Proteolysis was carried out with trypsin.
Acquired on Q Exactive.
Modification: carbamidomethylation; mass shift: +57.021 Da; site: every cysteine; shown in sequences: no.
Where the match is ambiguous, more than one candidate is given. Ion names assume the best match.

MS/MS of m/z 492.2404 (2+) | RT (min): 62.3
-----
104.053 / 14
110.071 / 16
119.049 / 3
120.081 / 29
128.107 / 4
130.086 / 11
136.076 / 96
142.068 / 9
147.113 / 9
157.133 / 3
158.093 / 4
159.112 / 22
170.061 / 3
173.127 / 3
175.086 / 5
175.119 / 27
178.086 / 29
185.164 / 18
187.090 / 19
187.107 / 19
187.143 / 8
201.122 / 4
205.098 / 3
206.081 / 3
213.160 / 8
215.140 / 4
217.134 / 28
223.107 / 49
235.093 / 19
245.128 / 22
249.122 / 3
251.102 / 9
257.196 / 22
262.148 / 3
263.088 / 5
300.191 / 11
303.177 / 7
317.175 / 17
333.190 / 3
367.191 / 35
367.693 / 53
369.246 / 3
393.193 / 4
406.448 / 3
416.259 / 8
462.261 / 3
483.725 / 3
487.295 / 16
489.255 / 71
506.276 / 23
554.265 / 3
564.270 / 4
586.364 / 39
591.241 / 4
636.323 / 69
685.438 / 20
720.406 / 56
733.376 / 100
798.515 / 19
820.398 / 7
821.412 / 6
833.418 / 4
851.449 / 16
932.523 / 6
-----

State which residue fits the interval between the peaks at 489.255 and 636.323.
With a residue mass of 147.068, phenylalanine (F) matches the gap of 147.068.

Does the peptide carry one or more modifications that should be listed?
Modifications to report: none.

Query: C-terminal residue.
Arginine, written R.

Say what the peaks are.
y1 175.12, y2 303.18, y3 489.26, y4 636.32, y5 733.38, y5(2+) 367.19, b2 251.10, y1-17 158.09, a2 223.11, precursor-17(2+) 483.73, int(PF-28) 217.13, int(PF) 245.13, immonium F 120.08, immonium Y 136.08

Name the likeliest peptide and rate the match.
YSPFWQR
P(correct): 99%